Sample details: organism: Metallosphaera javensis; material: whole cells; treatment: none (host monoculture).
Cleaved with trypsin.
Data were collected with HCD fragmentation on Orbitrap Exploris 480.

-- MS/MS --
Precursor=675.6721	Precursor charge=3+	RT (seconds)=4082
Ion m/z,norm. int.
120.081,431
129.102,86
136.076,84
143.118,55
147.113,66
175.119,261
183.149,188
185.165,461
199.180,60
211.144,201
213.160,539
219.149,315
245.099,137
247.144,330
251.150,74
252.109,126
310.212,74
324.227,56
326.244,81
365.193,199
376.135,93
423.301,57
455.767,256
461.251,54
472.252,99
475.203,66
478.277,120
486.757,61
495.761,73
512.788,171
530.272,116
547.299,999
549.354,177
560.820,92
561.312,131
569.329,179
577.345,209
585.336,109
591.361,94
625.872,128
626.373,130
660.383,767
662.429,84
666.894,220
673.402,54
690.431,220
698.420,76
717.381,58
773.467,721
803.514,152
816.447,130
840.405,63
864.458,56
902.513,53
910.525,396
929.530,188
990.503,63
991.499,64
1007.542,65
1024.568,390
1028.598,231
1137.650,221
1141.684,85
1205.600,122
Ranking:
  VFVPMM(ox)VGMDGFILSHTK [tentative, 45%]
  VFVPM(ox)MVGMDGFILSHTK [tentative, 40%]
Localization is not certain.
What each peak is (best match): 120.081 -> Imm-F; 129.102 -> y1-H2O; 147.113 -> y1; 219.149 -> a2; 247.144 -> b2; 472.252 -> y4; 585.336 -> y5; 698.420 -> y6; 840.405 -> y15^2+; 902.513 -> y8; 1205.600 -> y11